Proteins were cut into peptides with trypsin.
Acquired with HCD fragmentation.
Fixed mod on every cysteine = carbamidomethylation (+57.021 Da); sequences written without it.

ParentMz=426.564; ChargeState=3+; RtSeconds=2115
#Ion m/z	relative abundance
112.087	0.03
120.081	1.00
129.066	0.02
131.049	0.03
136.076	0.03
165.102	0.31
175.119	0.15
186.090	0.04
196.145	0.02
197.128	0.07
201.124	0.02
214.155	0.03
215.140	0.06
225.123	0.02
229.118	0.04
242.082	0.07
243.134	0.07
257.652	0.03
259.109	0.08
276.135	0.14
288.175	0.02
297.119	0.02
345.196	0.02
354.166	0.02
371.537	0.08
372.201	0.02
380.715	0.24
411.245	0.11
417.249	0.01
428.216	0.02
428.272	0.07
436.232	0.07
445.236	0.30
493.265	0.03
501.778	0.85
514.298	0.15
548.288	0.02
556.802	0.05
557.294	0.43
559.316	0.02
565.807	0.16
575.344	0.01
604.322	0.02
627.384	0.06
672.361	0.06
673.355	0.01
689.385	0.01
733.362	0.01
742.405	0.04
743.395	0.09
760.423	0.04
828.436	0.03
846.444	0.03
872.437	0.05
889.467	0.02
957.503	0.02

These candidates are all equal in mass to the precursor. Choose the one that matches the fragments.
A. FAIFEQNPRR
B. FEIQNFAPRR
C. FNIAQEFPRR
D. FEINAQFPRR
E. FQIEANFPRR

E fits best. Matched fragment ions of the b and y series: 3 for A, 5 for B, 5 for C, 5 for D and 13 for E.

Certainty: near certain, 99%
Interpreted peaks:
112.087 → R-17 immonium
120.081 → F immonium
175.119 → y1
215.140 → int. IE-28
225.123 → int. IE-18
243.134 → int. IE
259.109 → b2-17
276.135 → b2
288.175 → y4^2
345.196 → y5^2
372.201 → y6-17^2
380.715 → y6^2
411.245 → y3-17
428.216 → int. IEAN
428.272 → y3
436.232 → y7-18^2
445.236 → y7^2
493.265 → y8-17^2
501.778 → y8^2
556.802 → y9-18^2
557.294 → y9-17^2
565.807 → y9^2
575.344 → y4
672.361 → y5-17
689.385 → y5
743.395 → y6-17
760.423 → y6
872.437 → y7-17
889.467 → y7